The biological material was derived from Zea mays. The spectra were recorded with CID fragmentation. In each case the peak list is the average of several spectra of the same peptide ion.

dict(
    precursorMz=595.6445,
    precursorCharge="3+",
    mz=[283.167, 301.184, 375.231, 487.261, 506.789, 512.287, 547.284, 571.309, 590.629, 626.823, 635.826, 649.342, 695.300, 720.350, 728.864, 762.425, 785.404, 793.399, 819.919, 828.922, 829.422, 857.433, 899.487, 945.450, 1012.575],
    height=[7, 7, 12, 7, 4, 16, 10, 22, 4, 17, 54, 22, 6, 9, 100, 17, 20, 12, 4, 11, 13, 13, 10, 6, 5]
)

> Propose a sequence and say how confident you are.
AGSLWEELHIHHSIR (prob. 99%)

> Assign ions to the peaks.
375.231 -> y(3)+, 512.287 -> y(4)+, 649.342 -> y(5)+, 762.425 -> y(6)+, 899.487 -> y(7)+, 1012.575 -> y(8)+, 506.789 -> y(8)++, 571.309 -> y(9)++, 635.826 -> y(10)++, 728.864 -> y(11)++, 785.404 -> y(12)++, 828.922 -> y(13)++, 857.433 -> y(14)++, 626.823 -> y(10)-H2O++, 720.350 -> y(11)-NH3++, 819.919 -> y(13)-H2O++, 829.422 -> y(13)++ iso1

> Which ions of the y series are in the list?
y3, y4, y5, y6, y7, y8, y9, y10, y11, y12, y13 and y14.

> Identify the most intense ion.
The peak at m/z 728.864 is the ion y(11)++, which here means the last 11 residues (WEELHIHHSIR), charge 2+.

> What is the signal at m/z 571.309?
Assignment for m/z 571.309: y(9)++, i.e. the last 9 residues (ELHIHHSIR), charge 2+.